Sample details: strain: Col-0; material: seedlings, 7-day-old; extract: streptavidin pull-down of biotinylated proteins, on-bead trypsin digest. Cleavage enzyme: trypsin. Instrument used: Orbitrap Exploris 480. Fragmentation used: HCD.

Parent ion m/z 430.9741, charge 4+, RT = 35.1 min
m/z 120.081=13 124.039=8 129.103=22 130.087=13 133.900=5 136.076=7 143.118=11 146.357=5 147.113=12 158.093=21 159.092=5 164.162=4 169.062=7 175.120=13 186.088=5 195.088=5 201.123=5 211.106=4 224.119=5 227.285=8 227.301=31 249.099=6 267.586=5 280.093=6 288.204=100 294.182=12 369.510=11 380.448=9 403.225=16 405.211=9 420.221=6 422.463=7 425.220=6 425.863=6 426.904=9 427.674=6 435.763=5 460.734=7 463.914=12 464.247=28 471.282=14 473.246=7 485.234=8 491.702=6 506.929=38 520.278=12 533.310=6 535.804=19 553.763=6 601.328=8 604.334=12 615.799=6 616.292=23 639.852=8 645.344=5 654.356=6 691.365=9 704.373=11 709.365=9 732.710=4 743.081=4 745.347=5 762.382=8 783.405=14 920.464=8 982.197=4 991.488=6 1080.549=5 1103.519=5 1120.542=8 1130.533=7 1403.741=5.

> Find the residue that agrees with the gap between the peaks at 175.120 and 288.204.
The two peaks differ by 113.084; this matches leucine or isoleucine (L/I), residue mass 113.084.

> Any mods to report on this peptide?
Nope.

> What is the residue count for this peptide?
Residue count: 15.

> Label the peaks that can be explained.
158.093 a2, 169.062 b2-NH3, 175.120 y1, 186.088 b2, 288.204 y2, 426.904 y11+++, 435.763 y7++, 471.282 y8++, 535.804 y9++, 601.328 y5, 604.334 y10++, 639.852 y11++, 704.373 y12++, 1103.519 b10-NH3

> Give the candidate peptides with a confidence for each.
1. NAQEAHEAIRPTDIR [99%]

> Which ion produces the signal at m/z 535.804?
m/z 535.804 represents y9++, namely the last 9 residues (EAIRPTDIR), charge 2+.

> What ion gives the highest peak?
m/z 288.204 is due to y2, that is, the last 2 residues (IR), charge 1+.